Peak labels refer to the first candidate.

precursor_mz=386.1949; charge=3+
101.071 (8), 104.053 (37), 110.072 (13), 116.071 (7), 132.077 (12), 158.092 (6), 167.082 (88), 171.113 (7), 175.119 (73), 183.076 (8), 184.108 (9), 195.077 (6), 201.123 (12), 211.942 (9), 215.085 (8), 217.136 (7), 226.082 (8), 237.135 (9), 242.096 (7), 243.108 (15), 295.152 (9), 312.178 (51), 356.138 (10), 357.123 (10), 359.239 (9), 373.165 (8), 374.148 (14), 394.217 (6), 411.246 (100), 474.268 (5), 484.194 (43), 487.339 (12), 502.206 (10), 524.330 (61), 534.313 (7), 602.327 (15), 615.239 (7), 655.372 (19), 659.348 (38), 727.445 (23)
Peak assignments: 175.119 -> y1; 312.178 -> y2; 411.246 -> y3; 524.330 -> y4; 655.372 -> y5; 374.148 -> b3; 502.206 -> b4; 158.092 -> y1-NH3; 295.152 -> y2-NH3; 394.217 -> y3-NH3; 242.096 -> b2-H2O; 356.138 -> b3-H2O; 357.123 -> b3-NH3; 484.194 -> b4-H2O; 615.239 -> b5-H2O; 101.071 -> a1; 237.135 -> internal VH; 243.108 -> internal NQ; 104.053 -> imm. M; 110.072 -> imm. H
Rank 1: QMNQMIVHR (prob. 99%)
Elemental formula: C47H81N17O13S2
Monoisotopic mass: 1155.5641 Da
Precursor error: -1.1 ppm
Intensity explained: 63%
Backbone bonds with an ion: 6 of 8
From protein: Asparagine synthetase [glutamine-hydrolyzing] 1 (asnB, P54420)
Protein's organism: Bacillus subtilis
Observed mass: 1155.563 Da

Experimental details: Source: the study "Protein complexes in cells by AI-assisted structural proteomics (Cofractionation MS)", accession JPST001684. Source species: Bacillus subtilis subsp. subtilis str. 168. Conditions of this sample: strain: 168. Peptides were generated by digestion with trypsin. Mass spectrometer used: Q Exactive.